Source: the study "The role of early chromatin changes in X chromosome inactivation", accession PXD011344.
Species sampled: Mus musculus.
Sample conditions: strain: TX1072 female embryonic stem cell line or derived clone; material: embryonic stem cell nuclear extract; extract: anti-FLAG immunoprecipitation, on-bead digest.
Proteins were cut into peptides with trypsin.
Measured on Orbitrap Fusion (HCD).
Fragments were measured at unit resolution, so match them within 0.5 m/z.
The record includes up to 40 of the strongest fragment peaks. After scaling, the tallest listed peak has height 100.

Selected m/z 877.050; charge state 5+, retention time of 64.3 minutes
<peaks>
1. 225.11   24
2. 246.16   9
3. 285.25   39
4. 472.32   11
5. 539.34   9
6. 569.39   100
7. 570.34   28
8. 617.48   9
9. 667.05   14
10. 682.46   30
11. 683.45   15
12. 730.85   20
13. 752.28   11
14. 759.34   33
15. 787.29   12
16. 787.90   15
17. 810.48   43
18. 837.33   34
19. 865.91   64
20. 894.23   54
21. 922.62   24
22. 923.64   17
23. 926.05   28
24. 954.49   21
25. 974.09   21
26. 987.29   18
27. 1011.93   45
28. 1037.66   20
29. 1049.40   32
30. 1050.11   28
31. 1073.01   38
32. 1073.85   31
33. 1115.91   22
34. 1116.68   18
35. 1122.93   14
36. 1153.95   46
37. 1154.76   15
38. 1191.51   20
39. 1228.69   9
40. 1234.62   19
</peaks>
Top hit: SHENEAEALRGEIQSLKEENNRQQQLLAQNLQLPPEAR (90%)
Modified residues: none | Chemical formula: C183H302N60O65 | Explained intensity: 51% | Backbone bonds with an ion: 11 of 37 | Source protein: Unconventional myosin-Va (Myo5a, Q99104) | Position in protein: 1332-1369 | Precursor neutral mass: 4380.214 Da | Order not shown by the fragments: S1-H2, E3-Q25, P35-E36, A37-R38
Marked peaks: 569.39 = y5+, 1153.95 = b30+++, 1011.93 = b26+++ or b18++, 810.48 = y7+, 285.25 = y5++, 1073.01 = b28+++, 1049.40 = b27+++, 682.46 = y6+, 570.34 = y5+ isotope, 225.11 = b2+, 1115.91 = b29+++ or y19++, 974.09 = b25+++, 1191.51 = b31+++, 1037.66 = y9+, 683.45 = y6+ isotope, 472.32 = y4+, 246.16 = y2+